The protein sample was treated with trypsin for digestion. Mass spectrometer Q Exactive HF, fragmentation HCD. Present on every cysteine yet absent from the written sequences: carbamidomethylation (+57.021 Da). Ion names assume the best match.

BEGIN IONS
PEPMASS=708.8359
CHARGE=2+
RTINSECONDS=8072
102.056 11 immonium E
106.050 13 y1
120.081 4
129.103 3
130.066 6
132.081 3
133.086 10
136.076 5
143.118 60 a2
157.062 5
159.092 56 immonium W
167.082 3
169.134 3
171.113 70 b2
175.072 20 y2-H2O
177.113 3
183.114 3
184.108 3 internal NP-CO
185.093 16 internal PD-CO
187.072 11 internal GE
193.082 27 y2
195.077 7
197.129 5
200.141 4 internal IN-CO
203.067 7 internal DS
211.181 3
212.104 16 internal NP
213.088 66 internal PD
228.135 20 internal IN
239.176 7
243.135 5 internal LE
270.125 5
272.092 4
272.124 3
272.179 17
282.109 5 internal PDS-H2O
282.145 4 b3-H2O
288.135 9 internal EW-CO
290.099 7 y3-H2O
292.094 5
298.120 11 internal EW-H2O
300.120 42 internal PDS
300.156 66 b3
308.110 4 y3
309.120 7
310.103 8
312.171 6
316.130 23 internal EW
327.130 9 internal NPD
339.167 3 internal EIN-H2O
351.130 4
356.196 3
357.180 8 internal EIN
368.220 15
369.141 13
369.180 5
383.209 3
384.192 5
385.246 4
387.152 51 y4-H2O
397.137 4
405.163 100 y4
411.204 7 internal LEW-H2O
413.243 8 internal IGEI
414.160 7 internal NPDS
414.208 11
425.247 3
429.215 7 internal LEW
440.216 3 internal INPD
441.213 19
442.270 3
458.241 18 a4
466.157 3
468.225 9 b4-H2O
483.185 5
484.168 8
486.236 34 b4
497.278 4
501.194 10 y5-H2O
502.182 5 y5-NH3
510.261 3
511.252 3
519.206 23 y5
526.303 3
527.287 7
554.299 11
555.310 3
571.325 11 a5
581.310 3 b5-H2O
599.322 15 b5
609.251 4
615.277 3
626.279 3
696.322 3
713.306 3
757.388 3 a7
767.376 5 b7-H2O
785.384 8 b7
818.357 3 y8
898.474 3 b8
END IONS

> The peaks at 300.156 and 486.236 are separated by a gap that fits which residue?
The separation is 186.080, consistent with tryptophan (W) at residue mass 186.079.

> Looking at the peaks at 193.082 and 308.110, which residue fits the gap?
The residue mass of aspartate (D) is 115.027, which matches the gap of 115.028.

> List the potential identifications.
GLEWIGEINPDSS
Confidence in the match: firm
Also possible: none

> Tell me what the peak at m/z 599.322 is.
Ion b5 is the peak at m/z 599.322: the first 5 residues (GLEWI), charge 1+.

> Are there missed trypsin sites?
No missed cleavages.